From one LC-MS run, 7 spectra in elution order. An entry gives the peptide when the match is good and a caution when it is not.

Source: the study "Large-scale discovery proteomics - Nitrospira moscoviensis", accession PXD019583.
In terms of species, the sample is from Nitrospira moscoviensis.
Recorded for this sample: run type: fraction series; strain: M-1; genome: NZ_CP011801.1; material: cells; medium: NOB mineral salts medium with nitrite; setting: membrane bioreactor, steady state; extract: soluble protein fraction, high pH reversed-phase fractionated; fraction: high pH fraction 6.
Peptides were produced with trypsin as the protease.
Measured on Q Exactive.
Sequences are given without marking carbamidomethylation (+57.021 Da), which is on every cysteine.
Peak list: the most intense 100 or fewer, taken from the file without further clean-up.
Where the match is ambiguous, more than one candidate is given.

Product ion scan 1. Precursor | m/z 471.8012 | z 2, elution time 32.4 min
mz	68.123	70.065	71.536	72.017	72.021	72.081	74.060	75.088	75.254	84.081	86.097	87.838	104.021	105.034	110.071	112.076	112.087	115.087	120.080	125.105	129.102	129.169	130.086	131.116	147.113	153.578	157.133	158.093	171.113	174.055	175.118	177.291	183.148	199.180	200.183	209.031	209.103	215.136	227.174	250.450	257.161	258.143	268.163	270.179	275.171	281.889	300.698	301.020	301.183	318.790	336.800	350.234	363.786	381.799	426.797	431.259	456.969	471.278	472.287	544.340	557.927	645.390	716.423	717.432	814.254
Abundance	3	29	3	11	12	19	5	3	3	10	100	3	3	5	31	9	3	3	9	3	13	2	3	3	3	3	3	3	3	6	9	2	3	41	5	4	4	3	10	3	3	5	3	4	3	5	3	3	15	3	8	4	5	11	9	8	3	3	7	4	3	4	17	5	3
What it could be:
  LLATLK(fo)QK, more likely than not, 75%
  anything else, less likely, 25%
Annotated peaks: 147.113 (y1), 275.171 (y2), 431.259 (y3), 544.340 (y4), 645.390 (y5), 716.423 (y6), 227.174 (b2), 129.102 (y1-H2O), 130.086 (y1-NH3), 257.161 (y2-H2O), 258.143 (y2-NH3), 199.180 (a2), 74.060 (immonium T), 84.081 (immonium K-NH3), 86.097 (immonium L/I), 200.183 (a2+i), 717.432 (y6+i)

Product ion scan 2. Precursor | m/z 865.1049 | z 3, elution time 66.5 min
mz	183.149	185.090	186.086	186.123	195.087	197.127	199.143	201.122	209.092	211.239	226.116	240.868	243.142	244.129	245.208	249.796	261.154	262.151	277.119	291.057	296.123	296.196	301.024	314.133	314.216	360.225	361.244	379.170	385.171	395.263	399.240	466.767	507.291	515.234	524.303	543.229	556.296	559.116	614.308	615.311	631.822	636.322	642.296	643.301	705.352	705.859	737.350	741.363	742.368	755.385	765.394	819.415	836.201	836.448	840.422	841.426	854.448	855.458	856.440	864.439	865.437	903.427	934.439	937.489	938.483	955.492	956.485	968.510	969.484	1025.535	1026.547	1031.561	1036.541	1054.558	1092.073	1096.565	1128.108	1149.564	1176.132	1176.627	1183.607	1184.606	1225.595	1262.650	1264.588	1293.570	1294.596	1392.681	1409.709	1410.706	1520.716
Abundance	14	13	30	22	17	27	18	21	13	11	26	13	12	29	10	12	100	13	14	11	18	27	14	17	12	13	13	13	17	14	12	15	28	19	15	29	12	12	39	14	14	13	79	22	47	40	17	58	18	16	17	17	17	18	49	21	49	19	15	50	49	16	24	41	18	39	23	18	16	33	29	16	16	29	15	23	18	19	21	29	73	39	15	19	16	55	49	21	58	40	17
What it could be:
  GQYGHVVLTVEPSEAGKGFEFVNK isolated at M+1, almost certain, 99%
Annotated peaks: 261.154 (y2), 360.225 (y3), 507.291 (y4), 636.322 (y5), 840.422 (y7), 968.510 (y8), 1025.535 (y9), 1096.565 (y10), 1409.709 (y13), 705.352 (y13²⁺), 819.415 (y15²⁺), 186.086 (b2), 543.229 (b5), 642.296 (b6), 741.363 (b7), 854.448 (b8), 955.492 (b9), 1054.558 (b10), 1183.607 (b11), 243.142 (y2-H2O), 244.129 (y2-NH3), 765.394 (y6-H2O), 1392.681 (y13-NH3), 1520.716 (y14-H2O), 836.448 (b8-H2O), 937.489 (b9-H2O), 1036.541 (b10-H2O), 1262.650 (b12-H2O), 631.822 (b12-H2O²⁺), 515.234 (a5), 185.090 (int. PS), 186.123 (int. GK), 195.087 (int. GH), 199.143 (int. VV), 201.122 (int. TV), 277.119 (int. FE), 296.123 (int. EPS-H2O), 314.133 (int. EPS), 385.171 (int. PSEA), 643.301 (b6+i), 705.859 (y13²⁺+i), 742.368 (b7+i), 841.426 (y7+i), 855.458 (b8+i), 1026.547 (y9+i), 1184.606 (b11+i), 1410.706 (y13+i)

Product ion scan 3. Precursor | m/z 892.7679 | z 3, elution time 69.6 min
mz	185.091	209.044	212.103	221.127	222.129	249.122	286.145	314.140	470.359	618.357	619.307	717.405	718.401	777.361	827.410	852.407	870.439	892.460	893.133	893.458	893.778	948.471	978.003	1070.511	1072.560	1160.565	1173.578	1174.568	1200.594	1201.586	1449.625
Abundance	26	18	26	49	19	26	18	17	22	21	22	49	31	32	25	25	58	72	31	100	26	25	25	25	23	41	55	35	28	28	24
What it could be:
  TFEPNNPAVQKEFPGACAPFVQAR isolated at M+1, about even, 55%
  anything else, about even, 45%
Annotated peaks: 717.405 (y6), 948.471 (y8), 1173.578 (y11), 249.122 (b2), 978.003 (y18-H2O²⁺), 221.127 (a2), 222.129 (a2+i)

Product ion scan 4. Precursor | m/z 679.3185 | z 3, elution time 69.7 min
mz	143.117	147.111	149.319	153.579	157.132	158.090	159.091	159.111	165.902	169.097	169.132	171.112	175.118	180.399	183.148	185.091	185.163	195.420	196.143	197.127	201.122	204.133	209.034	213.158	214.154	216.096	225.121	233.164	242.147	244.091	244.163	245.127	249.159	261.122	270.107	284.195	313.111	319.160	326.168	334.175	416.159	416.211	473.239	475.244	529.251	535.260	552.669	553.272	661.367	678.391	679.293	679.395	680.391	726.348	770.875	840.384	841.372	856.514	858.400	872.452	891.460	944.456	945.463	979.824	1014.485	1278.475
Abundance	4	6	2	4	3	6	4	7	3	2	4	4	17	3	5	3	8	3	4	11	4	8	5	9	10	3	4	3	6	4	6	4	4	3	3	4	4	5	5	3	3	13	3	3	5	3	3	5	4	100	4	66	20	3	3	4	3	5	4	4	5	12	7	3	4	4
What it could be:
  QITAN(deam)GASNFSPFFHPDGK, more likely than not, 75%
  QITANGASN(deam)FSPFFHPDGK, less likely, 10%
Annotated peaks for the first candidate: 147.111 (y1), 204.133 (y2), 319.160 (y3), 416.211 (y4), 553.272 (y5), 944.456 (y8), 242.147 (b2), 529.251 (b5), 858.400 (b9), 535.260 (y5-H2O), 225.121 (b2-NH3), 326.168 (b3-NH3), 726.348 (b8-H2O), 840.384 (b9-H2O), 841.372 (b9-NH3), 214.154 (a2), 216.096 (int. GAS), 244.091 (int. AN(deam)G), 270.107 (int. PDG), 945.463 (y8+i)

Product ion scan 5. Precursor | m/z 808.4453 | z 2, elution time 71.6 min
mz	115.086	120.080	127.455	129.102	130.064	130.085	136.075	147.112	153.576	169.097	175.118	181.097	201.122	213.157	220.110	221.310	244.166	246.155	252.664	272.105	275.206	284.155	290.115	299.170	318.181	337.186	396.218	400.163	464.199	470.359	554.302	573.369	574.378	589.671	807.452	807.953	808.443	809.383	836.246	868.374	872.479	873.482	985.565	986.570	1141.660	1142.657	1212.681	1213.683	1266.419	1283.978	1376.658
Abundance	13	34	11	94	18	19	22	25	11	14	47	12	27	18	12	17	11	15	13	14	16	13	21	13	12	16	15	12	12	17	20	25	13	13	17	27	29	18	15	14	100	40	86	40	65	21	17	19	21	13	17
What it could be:
  ISMAAGVLPSDVVVTR isolated at M+1, highly likely, 90%
Annotated peaks: 175.118 (y1), 573.369 (y5), 872.479 (y8), 985.565 (y9), 1141.660 (y11), 1212.681 (y12), 201.122 (b2), 272.105 (int. SMA-H2O), 290.115 (int. SMA), 299.170 (int. AAGV), 574.378 (y5+i), 873.482 (y8+i), 986.570 (y9+i), 1142.657 (y11+i), 1213.683 (y12+i)

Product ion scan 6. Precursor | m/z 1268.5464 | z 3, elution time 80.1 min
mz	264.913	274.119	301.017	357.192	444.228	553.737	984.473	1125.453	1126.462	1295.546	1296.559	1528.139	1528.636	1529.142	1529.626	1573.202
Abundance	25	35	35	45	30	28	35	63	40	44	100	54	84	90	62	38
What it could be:
  GIWSSQSPPLTFQQGDHNCSYDAVESGNTSGCWK isolated at M+3, about even, 60%
  anything else, about even, 40%
Annotated peaks: 1125.453 (y10), 1295.546 (y12), 1528.139 (y27²⁺), 357.192 (b3), 444.228 (b4), 1126.462 (y10+i), 1296.559 (y12+i), 1528.636 (y27²⁺+i), 1529.142 (y27²⁺+2i)

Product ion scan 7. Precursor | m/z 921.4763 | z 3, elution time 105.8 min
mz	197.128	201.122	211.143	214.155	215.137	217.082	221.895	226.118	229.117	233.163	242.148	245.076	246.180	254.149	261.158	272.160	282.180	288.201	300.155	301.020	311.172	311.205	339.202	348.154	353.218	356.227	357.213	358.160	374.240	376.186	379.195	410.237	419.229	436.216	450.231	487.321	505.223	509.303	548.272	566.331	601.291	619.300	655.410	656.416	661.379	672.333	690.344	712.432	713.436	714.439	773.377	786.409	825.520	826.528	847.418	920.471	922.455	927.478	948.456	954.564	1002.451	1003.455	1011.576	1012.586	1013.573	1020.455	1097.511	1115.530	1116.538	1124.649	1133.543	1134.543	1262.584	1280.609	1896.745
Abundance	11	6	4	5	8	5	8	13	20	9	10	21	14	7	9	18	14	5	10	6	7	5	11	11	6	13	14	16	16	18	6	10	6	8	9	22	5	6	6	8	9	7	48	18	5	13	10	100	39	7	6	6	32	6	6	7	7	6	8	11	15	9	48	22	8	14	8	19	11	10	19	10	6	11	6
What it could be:
  TGLFEAAN(deam)GGTLFLDEIGELGPALQVK isolated at M+1, highly likely, 90%
Annotated peaks: 246.180 (y2), 374.240 (y3), 487.321 (y4), 655.410 (y6), 712.432 (y7), 825.520 (y8), 954.564 (y9), 1011.576 (y10), 1124.649 (y11), 272.160 (b3), 419.229 (b4), 548.272 (b5), 619.300 (b6), 690.344 (b7), 1020.455 (b11), 1133.543 (b12), 1280.609 (b13), 356.227 (y3-H2O), 357.213 (y3-NH3), 254.149 (b3-H2O), 601.291 (b6-H2O), 672.333 (b7-H2O), 1002.451 (b11-H2O), 1115.530 (b12-H2O), 1262.584 (b13-H2O), 197.128 (int. TL-H2O), 201.122 (int. LD-CO), 214.155 (int. LQ-CO), 215.137 (int. TL), 217.082 (int. DE-CO), 226.118 (int. GPA), 229.117 (int. LD), 233.163 (int. LF-CO), 242.148 (int. LQ), 245.076 (int. DE), 261.158 (int. LF), 282.180 (int. PAL), 300.155 (int. EIG), 339.202 (int. LGPA), 348.154 (int. FEA), 358.160 (int. LDE), 376.186 (int. FLD), 410.237 (int. PALQ), 505.223 (int. FLDE), 509.303 (int. PALQV), 656.416 (y6+i), 713.436 (y7+i), 714.439 (y7+2i), 826.528 (y8+i), 1003.455 (b11-H2O+i), 1012.586 (y10+i), 1116.538 (b12-H2O+i), 1134.543 (b12+i)